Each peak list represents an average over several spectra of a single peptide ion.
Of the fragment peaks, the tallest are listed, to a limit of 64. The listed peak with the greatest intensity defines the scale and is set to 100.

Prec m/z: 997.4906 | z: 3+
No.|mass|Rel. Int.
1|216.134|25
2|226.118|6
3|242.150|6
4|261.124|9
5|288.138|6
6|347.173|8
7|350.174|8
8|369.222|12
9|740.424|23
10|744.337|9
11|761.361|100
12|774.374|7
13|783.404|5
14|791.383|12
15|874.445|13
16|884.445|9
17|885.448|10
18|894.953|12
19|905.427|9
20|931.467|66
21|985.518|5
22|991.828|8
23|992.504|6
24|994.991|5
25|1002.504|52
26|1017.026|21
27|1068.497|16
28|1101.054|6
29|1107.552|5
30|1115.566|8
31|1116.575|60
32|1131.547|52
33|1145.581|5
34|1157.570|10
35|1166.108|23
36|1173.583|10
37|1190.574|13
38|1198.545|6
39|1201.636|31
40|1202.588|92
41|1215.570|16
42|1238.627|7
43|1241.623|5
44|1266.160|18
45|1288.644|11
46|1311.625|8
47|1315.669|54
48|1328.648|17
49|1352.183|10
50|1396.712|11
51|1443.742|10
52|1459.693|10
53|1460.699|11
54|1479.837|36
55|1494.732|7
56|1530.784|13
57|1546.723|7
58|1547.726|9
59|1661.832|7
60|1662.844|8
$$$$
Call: GMVNN[Deamidated]KFNYFIMSKLAEAGIPTQMER
Estimated confidence: less likely, 30%
Runners-up: GMVN[Deamidated]NKFNYFIMSKLAEAGIPTQMER (less likely, 30%); GMVNNKFN[Deamidated]YFIMSKLAEAGIPTQMER (less likely, 30%)
From protein: Phosphoribosylaminoimidazole-succinocarboxamide synthase (purC, P0A7D7)
Protein's organism: Escherichia coli
Ion assignments (top candidate):
m/z 761.36: y6
m/z 874.45: y7
m/z 931.47: y8
m/z 1002.50: y9
m/z 1131.55: y10
m/z 1202.59: y11
m/z 1315.67: y12
m/z 1443.74: y13
m/z 1530.78: y14
m/z 1661.83: y15
m/z 1173.58: y20^2
m/z 1352.18: y23^2
m/z 288.14: b3
m/z 1460.70: b12
m/z 1547.73: b13
m/z 894.95: b15^2
m/z 994.99: b17^2
m/z 1115.57: b20^2
m/z 744.34: y6-NH3
m/z 1198.55: b10-H2O
m/z 1311.63: b11-H2O
m/z 991.83: precursor-NH3^3
m/z 216.13: int. SK
m/z 242.15: int. AGI
m/z 347.17: int. MSK
m/z 1662.84: y15 13C

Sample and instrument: The biological source of the sample is Escherichia coli. Ion dissociation was performed by HCD.